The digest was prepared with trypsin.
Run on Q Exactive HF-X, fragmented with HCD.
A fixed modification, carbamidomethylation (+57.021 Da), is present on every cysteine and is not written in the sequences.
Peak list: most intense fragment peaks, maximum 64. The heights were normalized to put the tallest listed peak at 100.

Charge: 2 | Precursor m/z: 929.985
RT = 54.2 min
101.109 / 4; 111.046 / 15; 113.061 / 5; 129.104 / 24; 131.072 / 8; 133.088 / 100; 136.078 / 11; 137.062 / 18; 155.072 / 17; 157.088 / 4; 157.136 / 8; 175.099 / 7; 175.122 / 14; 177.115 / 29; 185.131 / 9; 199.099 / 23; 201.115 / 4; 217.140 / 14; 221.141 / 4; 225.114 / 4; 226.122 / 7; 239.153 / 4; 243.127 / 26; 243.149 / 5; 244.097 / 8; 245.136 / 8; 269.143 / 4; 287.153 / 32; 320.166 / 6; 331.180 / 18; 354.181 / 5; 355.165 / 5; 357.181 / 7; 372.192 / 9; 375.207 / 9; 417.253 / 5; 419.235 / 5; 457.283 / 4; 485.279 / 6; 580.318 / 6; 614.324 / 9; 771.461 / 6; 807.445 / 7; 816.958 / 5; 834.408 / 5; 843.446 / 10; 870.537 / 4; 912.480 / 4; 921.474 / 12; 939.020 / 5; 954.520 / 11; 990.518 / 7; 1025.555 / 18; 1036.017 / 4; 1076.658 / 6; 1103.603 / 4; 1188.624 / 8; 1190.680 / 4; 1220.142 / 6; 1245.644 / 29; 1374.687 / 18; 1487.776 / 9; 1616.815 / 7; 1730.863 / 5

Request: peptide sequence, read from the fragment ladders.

Precursor m/z = 929.985, charge = 2+, neutral mass = 1857.955 Da.

Start at 19.018 (water plus a proton) and follow the y series from the C-terminus:
y1 175.122: +156.104 = R
y3 417.253: +242.131 = possibly E + L/I, or K + N
y4 580.318: +163.065 = Y
y6 807.445: +227.127 = possibly A + R, or L/I + N, or Q + V
y7 954.520: +147.075 = F
y8 1025.555: +71.035 = A
y9 1188.624: +163.069 = Y
y10 1245.644: +57.020 = G
y11 1374.687: +129.043 = E
y12 1487.776: +113.089 = L/I
y13 1616.815: +129.039 = E
y14 1730.863: +114.048 = N
From the end of the y ladder to the whole peptide (MH+): 128.10 = K

In the b series, reading runs from the N-terminus and begins at a proton (1.007):
b2 243.149: +242.142 = possibly E + L/I, or K + N
b3 372.192: +129.043 = E
b4 485.279: +113.087 = L/I
b5 614.324: +129.045 = E
b7 834.408: +220.084 = possibly G + Y

What the steps support is KNELEGYAF<gap 227.127>Y<gap 242.131>R; they leave the rest open. L is written for L/I.

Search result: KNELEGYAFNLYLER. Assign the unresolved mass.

The gap of 227.127 is NL, calculated 227.127.
The gap of 242.131 is LE, calculated 242.127.
Total: 1857.926 Da calculated, 1857.955 Da from the precursor.

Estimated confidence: almost certain, 99%
Labelled peaks:
- a1, 101.109
- imm. Y, 136.078
- y1, 175.122
- b2-NH3, 226.122
- b2, 243.149
- b3-H2O, 354.181
- b3-NH3, 355.165
- NEL internal, 357.181
- b3, 372.192
- FNL internal, 375.207
- y3, 417.253
- a4, 457.283
- b4, 485.279
- y4, 580.318
- b5, 614.324
- y6, 807.445
- b7, 834.408
- parent-NH3^2, 921.474
- y7, 954.520
- y8, 1025.555
- y9, 1188.624
- y10, 1245.644
- y11, 1374.687
- y12, 1487.776
- y13, 1616.815
- y14, 1730.863